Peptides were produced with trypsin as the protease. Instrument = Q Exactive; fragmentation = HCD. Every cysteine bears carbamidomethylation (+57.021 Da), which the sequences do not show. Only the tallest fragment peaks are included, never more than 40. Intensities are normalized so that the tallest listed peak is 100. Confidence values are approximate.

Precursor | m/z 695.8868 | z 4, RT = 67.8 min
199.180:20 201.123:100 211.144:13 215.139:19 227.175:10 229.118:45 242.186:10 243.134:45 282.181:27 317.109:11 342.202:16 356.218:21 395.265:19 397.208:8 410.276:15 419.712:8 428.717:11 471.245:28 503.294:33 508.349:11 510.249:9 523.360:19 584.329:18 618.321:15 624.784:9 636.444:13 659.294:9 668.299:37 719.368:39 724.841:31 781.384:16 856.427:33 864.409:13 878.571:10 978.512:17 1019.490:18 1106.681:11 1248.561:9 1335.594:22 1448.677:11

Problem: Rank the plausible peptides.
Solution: DIIEIIKPLAILLSNDYHTDSQIR
Certainty: very high, 99%

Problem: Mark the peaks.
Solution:
ion	m/z
internal II-CO	199.180
a2	201.123
internal PL	211.144
internal IE-CO	215.139
internal II	227.175
b2	229.118
internal IK	242.186
internal IE	243.134
internal PLA	282.181
internal SND	317.109
b3	342.202
internal IIE	356.218
internal PLAI	395.265
internal KPLA	410.276
y7-H2O(2+)	419.712
y7(2+)	428.717
b4	471.245
y4	503.294
internal PLAIL	508.349
y8(2+)	510.249
b5	584.329
y5	618.321
y10(2+)	624.784
y11-H2O(2+)	659.294
y11(2+)	668.299
y6	719.368
y12(2+)	724.841
y13(2+)	781.384
y7	856.427
y17(2+)	978.512
y8	1019.490
b10	1106.681
y10	1248.561
y11	1335.594
y12	1448.677

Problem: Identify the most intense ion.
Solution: At m/z 201.123 the ion is a2, which denotes the first 2 residues (DI), charge 1+, minus CO.

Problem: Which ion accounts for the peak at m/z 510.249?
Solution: m/z 510.249, ion y8(2+), the last 8 residues (YHTDSQIR), charge 2+.

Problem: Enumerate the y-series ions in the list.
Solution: y4, y5, y6, y7, y8, y10, y11, y12, y13 and y17.